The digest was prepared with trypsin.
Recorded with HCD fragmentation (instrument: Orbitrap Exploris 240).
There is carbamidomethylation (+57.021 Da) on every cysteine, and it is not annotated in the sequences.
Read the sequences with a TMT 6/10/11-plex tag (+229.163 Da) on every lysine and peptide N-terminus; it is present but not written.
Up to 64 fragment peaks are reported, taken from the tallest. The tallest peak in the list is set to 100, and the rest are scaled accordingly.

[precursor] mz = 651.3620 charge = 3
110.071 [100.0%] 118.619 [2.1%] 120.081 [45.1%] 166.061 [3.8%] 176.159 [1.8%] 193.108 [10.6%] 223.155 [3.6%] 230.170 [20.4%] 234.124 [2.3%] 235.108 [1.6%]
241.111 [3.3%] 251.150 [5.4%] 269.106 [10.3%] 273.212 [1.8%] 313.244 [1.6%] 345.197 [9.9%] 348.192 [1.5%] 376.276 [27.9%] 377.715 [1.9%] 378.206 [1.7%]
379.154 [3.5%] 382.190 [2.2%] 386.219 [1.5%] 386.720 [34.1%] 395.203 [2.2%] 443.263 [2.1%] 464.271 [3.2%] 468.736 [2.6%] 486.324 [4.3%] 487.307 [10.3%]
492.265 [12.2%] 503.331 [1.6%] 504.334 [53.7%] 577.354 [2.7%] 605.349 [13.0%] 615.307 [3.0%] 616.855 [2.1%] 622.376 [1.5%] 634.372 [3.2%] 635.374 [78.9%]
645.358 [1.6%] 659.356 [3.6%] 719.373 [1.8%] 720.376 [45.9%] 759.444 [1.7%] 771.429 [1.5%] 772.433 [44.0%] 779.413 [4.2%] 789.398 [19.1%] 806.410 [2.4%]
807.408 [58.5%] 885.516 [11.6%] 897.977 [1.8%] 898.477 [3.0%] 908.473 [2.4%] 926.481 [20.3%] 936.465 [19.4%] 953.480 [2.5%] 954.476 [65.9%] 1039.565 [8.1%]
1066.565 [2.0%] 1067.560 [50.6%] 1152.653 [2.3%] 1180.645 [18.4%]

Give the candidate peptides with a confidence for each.
DFIDSFLIHMQK
Reliability: high, 99%
Close rivals: none

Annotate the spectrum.
Imm-H at 110.071 | y3 at 635.374 | b6 at 954.476 | b5 at 807.408 | y2 at 504.334 | b7 at 1067.560 | b4 at 720.376 | Imm-F at 120.081 | y4 at 772.433 | y4^2 at 386.720 | y1 at 376.276 | intact tag at 230.170 | a6 at 926.481 | b6-H2O at 936.465 | b5-H2O at 789.398 | b8 at 1180.645 | b3 at 605.349 | b2 at 492.265 | y5 at 885.516 | y2-NH3 at 487.307 | int HM at 269.106 | b1 at 345.197 | a7 at 1039.565 | int IH at 251.150 | y2-H2O at 486.324 | a5 at 779.413 | b9^2 at 659.356 | int IH-CO at 223.155 | int HM-CO at 241.111 | a2 at 464.271 | a3 at 577.354 | a8 at 1152.653 | int IHM at 382.190 | y5^2 at 443.263 | y8^2 at 616.855 | y4-NH3^2 at 378.206 | precursor-H2O^3 at 645.358 | int SF at 235.108 | int SFL at 348.192

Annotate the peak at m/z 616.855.
It is y8^2 at m/z 616.855: the last 8 residues (SFLIHMQK), charge 2+.

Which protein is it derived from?
Cytochrome P450 2A12 (Cyp2a12, P56593), residues 265 to 276.

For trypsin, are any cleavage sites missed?
Zero missed sites.

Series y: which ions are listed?
y1, y2, y3, y4, y5 and y8.